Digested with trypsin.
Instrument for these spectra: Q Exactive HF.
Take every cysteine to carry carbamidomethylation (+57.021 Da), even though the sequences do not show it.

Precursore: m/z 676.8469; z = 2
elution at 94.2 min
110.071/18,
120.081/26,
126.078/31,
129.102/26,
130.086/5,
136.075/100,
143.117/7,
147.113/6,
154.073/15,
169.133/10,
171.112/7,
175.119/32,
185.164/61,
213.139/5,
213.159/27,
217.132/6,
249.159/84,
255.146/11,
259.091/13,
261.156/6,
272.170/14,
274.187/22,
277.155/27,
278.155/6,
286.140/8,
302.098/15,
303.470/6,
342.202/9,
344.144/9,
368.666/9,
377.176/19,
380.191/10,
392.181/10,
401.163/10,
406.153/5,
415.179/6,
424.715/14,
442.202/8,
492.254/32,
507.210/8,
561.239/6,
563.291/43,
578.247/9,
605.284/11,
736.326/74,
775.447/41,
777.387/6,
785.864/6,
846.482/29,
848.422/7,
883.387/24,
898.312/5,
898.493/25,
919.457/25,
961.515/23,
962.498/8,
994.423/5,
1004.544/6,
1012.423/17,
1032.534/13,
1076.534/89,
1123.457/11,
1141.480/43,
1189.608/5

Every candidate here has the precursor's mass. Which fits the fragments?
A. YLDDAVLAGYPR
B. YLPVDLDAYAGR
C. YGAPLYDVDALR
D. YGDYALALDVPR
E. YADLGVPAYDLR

Option A: YLDDAVLAGYPR.

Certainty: 99%
Peak labels:
imm(Y)	136.075
internal AV-CO	143.117
internal AV	171.112
y1	175.119
a2	249.159
y2-NH3	255.146
y2	272.170
b2	277.155
internal DAV	286.140
internal DDA	302.098
internal LDD	344.144
b3	392.181
internal DDAV	401.163
internal LDDA	415.179
y4	492.254
b4	507.210
y5	563.291
b5	578.247
y7	775.447
y8	846.482
y9	961.515
y10	1076.534
y11	1189.608
Probable second peptide in the scan: VIEEFPFDSDR [z=2] - b2 213.159, b3 342.202, y3 377.176, y6 736.326, y7 883.387, y9 1141.480